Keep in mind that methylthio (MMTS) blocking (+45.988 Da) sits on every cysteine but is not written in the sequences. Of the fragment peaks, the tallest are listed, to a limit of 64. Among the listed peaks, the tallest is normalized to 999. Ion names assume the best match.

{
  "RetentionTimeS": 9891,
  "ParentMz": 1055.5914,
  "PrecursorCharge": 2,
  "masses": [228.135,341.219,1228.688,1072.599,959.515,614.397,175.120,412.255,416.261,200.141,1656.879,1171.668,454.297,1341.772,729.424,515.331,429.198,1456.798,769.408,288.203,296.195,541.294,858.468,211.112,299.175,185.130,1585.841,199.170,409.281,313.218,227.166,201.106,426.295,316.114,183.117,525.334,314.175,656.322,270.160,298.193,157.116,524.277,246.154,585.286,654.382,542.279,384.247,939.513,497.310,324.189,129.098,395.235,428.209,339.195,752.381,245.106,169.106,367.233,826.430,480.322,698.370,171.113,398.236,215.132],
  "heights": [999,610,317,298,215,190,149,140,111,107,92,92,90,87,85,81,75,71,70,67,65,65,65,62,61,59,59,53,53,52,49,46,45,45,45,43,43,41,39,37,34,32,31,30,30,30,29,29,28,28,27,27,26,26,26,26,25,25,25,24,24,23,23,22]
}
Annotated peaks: int. LG = 171.11 | y1 = 175.12 | int. IA = 185.13 | a2 = 200.14 | b2 = 228.14 | y2 = 288.20 | int. AED = 316.11 | b3-NH3 = 324.19 | b3 = 341.22 | int. NIIA = 412.26 | y3 = 416.26 | int. IAED = 429.20 | b4 = 454.30 | y4 = 515.33 | b5 = 525.33 | y5 = 614.40 | b6 = 654.38 | y6 = 729.42 | b7-NH3 = 752.38 | b7 = 769.41 | y7 = 858.47 | b9 = 939.51 | y8 = 959.52 | y9 = 1072.60 | y10 = 1171.67 | y11 = 1228.69 | y12 = 1341.77 | y13 = 1456.80 | y14 = 1585.84 | y15 = 1656.88
Peptide: INIIAEDLGVITEDVVQLR
Match confidence: very strong, 99%
Modifications: none
Monoisotopic mass: 2109.1681 Da
Precursor mass error: +0.1 ppm
Bond coverage: 17 of 18
Order not fixed by the main ion series: I1-N2

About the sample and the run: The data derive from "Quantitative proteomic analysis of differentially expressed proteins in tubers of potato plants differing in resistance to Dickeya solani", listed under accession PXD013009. Species sampled: Solanum tuberosum. The study compares tuber proteomes of potato cultivars and diploid Solanum hybrid clones that are highly resistant or susceptible to the soft-rot bacterium Dickeya solani. Tubers were wounded and inoculated with bacteria, mock-inoculated with water, or left intact, and sampled 8 hours later for label-free proteomics. Conditions of this sample: material: tuber tissue. For digestion, trypsin was used. Instrument used: Q Exactive.